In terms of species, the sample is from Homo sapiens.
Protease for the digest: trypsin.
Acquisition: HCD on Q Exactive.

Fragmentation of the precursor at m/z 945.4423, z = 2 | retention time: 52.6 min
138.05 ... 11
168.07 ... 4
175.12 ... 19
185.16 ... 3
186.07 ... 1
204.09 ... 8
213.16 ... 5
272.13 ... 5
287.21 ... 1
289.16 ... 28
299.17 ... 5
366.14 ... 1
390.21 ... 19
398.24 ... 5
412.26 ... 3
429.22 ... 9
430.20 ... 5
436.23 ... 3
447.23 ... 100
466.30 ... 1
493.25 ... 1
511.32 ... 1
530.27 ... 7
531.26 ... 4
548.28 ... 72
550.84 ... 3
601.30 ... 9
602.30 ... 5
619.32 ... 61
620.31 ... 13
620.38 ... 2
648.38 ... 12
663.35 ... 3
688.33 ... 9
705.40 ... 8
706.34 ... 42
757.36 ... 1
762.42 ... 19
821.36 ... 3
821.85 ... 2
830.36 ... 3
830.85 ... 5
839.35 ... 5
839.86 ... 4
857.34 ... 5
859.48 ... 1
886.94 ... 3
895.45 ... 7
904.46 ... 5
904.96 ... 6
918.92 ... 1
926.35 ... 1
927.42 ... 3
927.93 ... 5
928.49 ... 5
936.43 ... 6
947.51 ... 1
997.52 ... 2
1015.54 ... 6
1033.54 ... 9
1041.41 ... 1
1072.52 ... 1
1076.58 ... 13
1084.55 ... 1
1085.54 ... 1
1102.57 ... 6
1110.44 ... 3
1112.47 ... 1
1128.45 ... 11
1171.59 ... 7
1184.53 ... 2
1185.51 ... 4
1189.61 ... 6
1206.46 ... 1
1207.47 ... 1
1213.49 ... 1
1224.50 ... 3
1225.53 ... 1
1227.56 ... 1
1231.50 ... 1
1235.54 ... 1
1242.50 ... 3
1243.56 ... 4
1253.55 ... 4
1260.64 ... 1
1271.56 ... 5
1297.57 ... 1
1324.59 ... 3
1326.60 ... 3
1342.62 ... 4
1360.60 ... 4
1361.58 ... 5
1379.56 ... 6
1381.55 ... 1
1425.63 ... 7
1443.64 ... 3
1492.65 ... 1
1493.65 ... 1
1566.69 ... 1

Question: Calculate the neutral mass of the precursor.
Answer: Multiplying (m/z − 1.00728) by 2 gives a neutral mass of 1888.870 Da.

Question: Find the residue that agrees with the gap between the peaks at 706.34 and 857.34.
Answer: The step is 151.00; cysteine (C) with trioxidation has residue mass 150.99 and matches it.

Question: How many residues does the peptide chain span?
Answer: Its length is 19 residues.

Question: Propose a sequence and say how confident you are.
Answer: VLGQLHGGPSSC[+47.9847]SATGTNR 90%

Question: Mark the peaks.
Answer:
- 175.12: y1
- 289.16: y2
- 390.21: y3
- 447.23: y4
- 548.28: y5
- 619.32: y6
- 706.34: y7
- 857.34: y8
- 1128.45: y11
- 1242.50: y13
- 1379.56: y14
- 1492.65: y15
- 213.16: b2
- 398.24: b4
- 511.32: b5
- 648.38: b6
- 705.40: b7
- 762.42: b8
- 859.48: b9
- 1033.54: b11
- 1184.53: b12
- 1271.56: b13
- 1443.64: b15
- 272.13: y2-NH3
- 429.22: y4-H2O
- 430.20: y4-NH3
- 530.27: y5-H2O
- 531.26: y5-NH3
- 601.30: y6-H2O
- 688.33: y7-H2O
- 1110.44: y11-H2O
- 1224.50: y13-H2O
- 830.36: y17-H2O^2
- 830.85: y17-NH3^2
- 928.49: b10-H2O
- 1015.54: b11-H2O
- 1253.55: b13-H2O
- 1324.59: b14-H2O
- 1425.63: b15-H2O
- 185.16: a2
- 936.43: prec-H2O^2
- 299.17: internal LGQ
- 412.26: internal LGQL
- 436.23: internal GQLH
- 1493.65: y15 13C

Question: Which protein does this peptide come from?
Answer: Protease 1 (P15636, Achromobacter lyticus), residues 410 to 428.

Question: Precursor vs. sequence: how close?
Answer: Taking 945.4421 as the calculated m/z, the error equals +0.2 ppm.

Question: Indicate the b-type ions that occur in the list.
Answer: b2, b4, b5, b6, b7, b8, b9, b11, b12, b13 and b15.

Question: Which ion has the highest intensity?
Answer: The signal at m/z 447.23 corresponds to y4, namely the last 4 residues (GTNR), charge 1+.